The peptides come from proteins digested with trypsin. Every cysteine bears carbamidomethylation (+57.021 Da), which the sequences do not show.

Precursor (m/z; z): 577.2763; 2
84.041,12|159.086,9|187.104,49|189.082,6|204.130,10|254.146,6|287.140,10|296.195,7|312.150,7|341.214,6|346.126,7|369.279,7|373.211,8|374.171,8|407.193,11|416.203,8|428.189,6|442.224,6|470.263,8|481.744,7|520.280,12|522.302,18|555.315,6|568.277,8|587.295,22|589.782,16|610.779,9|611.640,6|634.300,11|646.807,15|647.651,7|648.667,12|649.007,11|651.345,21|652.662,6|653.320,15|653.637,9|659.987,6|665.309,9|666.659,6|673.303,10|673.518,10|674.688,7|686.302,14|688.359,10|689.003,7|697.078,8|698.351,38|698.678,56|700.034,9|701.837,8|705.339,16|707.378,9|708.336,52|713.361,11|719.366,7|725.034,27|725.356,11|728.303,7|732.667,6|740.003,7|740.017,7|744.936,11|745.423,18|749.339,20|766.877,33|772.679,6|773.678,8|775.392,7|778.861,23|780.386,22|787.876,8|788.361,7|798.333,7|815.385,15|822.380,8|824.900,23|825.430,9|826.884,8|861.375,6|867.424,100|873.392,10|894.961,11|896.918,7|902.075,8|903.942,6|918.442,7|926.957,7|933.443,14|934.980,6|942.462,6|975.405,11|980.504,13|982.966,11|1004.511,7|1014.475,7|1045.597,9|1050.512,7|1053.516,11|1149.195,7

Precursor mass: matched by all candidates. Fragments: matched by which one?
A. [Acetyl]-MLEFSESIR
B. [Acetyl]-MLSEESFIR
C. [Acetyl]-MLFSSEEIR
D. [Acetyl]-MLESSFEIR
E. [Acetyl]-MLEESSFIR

[Acetyl]-MLSEESFIR, candidate B.

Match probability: 0.90
Annotation:
287.140  b2
374.171  b3
481.744  y8-18^2
522.302  y4
568.277  precursor-18^2
651.345  y5
780.386  y6
867.424  y7
980.504  y8